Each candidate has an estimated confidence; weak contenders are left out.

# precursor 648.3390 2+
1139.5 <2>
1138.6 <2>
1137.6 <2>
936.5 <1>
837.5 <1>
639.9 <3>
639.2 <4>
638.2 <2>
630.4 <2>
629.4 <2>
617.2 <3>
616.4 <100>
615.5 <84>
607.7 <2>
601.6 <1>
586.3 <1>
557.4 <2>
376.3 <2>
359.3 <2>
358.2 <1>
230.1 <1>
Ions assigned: 358.2 (b1), 629.4 (a4)
Peptide candidates:
  [+229.1629]-QQGNM[+15.9949]FLGR: 0.90
Mods: a TMT 6/10/11-plex tag on the N-terminus and oxidation on M5
Chemical formula: C52[13C]4H91N16[15N]O16S
Monoisotopic mass: 1294.6655 Da
Intensity explained: 1%
Cleavages seen: 1 of 8
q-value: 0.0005
From protein: ATP-dependent zinc metalloprotease FtsH (ftsH, Q31RJ0)
Residues: 530-538
Species: Synechococcus elongatus
Observed mass: 1294.663 Da
Stretches of unproven order: Q2-R9

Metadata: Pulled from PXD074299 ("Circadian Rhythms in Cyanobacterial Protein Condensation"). Organism(s): Synechococcus elongatus PCC 7942 = FACHB-805. Conditions of this sample: strain: PCC 7942; time: dusk; extract: insoluble pellet fraction. Digestion of the proteins employed trypsin. Instrument: Orbitrap Fusion Lumos, CID. MS2 resolution: low (0.5 m/z tolerance).